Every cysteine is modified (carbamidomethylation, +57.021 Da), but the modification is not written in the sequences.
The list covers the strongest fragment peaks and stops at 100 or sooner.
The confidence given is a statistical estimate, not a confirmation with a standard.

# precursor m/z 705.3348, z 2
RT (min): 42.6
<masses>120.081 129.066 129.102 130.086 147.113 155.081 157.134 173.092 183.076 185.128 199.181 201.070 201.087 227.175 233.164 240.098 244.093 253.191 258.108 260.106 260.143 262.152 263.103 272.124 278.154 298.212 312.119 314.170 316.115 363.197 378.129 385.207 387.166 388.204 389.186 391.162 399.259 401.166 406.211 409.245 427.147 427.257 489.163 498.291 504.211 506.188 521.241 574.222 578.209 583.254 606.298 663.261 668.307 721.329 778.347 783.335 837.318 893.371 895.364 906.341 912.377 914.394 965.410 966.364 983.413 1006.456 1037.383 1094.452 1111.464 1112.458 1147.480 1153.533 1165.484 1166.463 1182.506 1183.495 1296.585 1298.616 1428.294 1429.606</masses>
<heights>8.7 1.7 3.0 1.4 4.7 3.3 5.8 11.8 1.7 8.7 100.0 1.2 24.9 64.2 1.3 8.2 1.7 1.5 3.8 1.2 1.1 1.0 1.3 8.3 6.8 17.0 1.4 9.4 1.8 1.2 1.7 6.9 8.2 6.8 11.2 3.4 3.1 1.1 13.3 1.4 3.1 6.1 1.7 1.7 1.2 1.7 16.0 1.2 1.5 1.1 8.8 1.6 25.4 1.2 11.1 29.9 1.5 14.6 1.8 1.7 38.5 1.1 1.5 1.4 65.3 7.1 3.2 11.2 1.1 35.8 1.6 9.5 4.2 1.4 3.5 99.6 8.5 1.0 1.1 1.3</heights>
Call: LLAQ(deam)AEDFDQMK (very high)
Precursor error: +0.4 ppm
Intensity explained: 85%
Bonds covered: 11 of 11
From protein: V-type proton ATPase subunit d 2 (ATP6V0D2, Q8N8Y2)
Ion assignments:
y1 147.11
y2 278.15
y3 406.21
y4 521.24
y5 668.31
y6 783.34
y7 912.38
y8 983.41
y9 1112.46
y10 1183.50
y11 1296.59
b2 227.18
b3 298.21
b4 427.26
b5 498.29
y1-H2O 129.10
y1-NH3 130.09
y2-H2O 260.14
y3-H2O 388.20
y3-NH3 389.19
y4-NH3 504.21
y8-H2O 965.41
y9-H2O 1094.45
y10-H2O 1165.48
y10-NH3 1166.46
b4-H2O 409.25
a2 199.18
a4 399.26
internal LA-CO 157.13
internal AQ(deam)-CO 173.09
internal LA 185.13
internal AQ(deam) 201.09
internal DQ 244.09
internal QM 260.11
internal DF 263.10
internal AQ(deam)A 272.12
internal LAQ(deam) 314.17
internal AED 316.12
internal DFD 378.13
internal LAQ(deam)A 385.21
internal FDQ 391.16
internal AQ(deam)AE 401.17
internal DFDQ 506.19
imm(F) 120.08

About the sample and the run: Taxonomy: Homo sapiens. The digesting enzyme was trypsin. Fragment ions were generated by HCD.